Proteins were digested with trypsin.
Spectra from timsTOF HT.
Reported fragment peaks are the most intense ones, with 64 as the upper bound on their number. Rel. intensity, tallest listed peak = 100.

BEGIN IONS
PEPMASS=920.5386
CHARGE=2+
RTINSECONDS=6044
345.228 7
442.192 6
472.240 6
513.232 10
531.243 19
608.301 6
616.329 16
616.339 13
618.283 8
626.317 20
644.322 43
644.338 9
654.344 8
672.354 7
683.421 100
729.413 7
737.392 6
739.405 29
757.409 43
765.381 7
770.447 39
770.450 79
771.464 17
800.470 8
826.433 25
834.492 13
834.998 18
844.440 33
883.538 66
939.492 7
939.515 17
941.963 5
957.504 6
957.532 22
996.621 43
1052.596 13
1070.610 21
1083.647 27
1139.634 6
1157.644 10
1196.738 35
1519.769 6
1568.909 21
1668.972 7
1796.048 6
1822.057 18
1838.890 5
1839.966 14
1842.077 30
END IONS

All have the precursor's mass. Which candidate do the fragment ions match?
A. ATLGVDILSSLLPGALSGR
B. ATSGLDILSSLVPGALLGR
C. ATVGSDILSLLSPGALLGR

The answer is C. Series b and y, matched ions: 5 for A, 4 for B and 16 for C.

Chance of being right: 0.99
Labelled peaks:
345.228 → y3
513.232 → b6-H2O
531.243 → b6
616.329 → a7
626.317 → b7-H2O
644.322 → b7
683.421 → y7
729.413 → a8
739.405 → b8-H2O
757.409 → b8
770.450 → y8
826.433 → b9-H2O
834.492 → y17++
834.998 → y17++ isotope
844.440 → b9
883.538 → y9
939.515 → b10-H2O
957.532 → b10
996.621 → y10
1052.596 → b11-H2O
1070.610 → b11
1083.647 → y11
1139.634 → b12-H2O
1157.644 → b12
1196.738 → y12
1568.909 → y16